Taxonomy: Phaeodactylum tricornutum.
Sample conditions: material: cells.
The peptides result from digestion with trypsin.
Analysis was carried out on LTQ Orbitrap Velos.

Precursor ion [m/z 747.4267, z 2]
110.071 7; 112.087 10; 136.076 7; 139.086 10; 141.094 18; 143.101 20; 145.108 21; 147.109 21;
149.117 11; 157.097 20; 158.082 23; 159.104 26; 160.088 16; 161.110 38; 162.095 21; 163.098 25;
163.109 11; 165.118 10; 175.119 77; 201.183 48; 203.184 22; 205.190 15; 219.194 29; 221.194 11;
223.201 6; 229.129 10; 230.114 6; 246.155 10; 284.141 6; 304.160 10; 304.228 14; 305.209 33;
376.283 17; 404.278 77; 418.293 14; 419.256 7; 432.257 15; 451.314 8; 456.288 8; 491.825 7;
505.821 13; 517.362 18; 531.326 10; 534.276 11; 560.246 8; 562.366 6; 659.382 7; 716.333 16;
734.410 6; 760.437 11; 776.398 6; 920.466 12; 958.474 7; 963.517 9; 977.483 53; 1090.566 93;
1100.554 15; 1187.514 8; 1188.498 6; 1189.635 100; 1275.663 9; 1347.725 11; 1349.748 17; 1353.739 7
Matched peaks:
  1090.566 y10
  175.119 y1
  404.278 b1
  977.483 y9
  517.362 b2
  376.283 a1
  432.257 y4
  920.466 y8
  760.437 y7
  229.129 y2-NH3
  112.087 imm R-NH3
  246.155 y2
  531.326 y5
  963.517 b6
  659.382 y6
  734.410 b4
Interpretation: (+304.21)-VLGC(+57.02)TQVSVAR [0.99]
Formula: C56[13C]7H112N19[15N]O19S
Calculated mass: 1492.8339 Da
Matched intensity: 36%
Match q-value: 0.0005
Protein: Guanine nucleotide-binding protein subunit beta-like protein (PTTT1_LOCUS21096, A0A8J9X6C7)
Taxon: Phaeodactylum tricornutum
Measured neutral mass: 1492.839 Da
Residues whose order the peaks leave open: S8-V9